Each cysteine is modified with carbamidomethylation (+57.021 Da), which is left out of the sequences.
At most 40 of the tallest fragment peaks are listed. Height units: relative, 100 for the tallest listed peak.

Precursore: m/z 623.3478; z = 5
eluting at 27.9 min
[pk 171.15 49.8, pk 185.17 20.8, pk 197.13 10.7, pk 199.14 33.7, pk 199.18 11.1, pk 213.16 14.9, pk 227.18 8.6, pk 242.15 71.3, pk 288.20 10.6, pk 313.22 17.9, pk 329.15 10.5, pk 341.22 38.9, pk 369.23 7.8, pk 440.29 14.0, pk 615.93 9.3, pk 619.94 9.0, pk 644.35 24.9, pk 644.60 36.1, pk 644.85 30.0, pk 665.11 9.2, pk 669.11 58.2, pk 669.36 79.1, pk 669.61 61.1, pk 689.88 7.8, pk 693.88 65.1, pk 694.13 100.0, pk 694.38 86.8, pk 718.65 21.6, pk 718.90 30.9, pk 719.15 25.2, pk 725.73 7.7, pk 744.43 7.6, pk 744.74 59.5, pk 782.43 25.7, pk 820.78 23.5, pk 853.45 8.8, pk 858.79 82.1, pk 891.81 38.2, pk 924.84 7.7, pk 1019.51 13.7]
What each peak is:
  288.20 y_2 +IR
  744.43 y_6
  693.88 y_13(2+)
  725.73 y_21(3+)
  744.74 y_22(3+) +G
  782.43 y_23(3+) +L
  820.78 y_24(3+) +D
  858.79 y_25(3+) +N
  891.81 y_26(3+) +V
  924.84 y_27(3+) +V
  242.15 b_3 +GAL
  341.22 b_4 +V
  440.29 b_5 +V
  313.22 a_4
  619.94 precursor-NH3(5+)
  329.15 int. VND
  694.38 y_13(2+)+i
Interpretation: GALVVVNDLGGDFKGVGKGSLAADKVVEEIR
Probability: 0.90
Elemental formula: C137H230N38O44 | Calculated mass: 3111.6928 Da | Error: +3.1 ppm | Bond coverage: 11 of 30 | Protein: Peroxisomal multifunctional enzyme type 2 (HSD17B4, P51659) | Neutral mass: 3111.703 Da

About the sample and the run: organism=Homo sapiens. The protein sample was treated with trypsin for digestion. The data were collected using HCD fragmentation.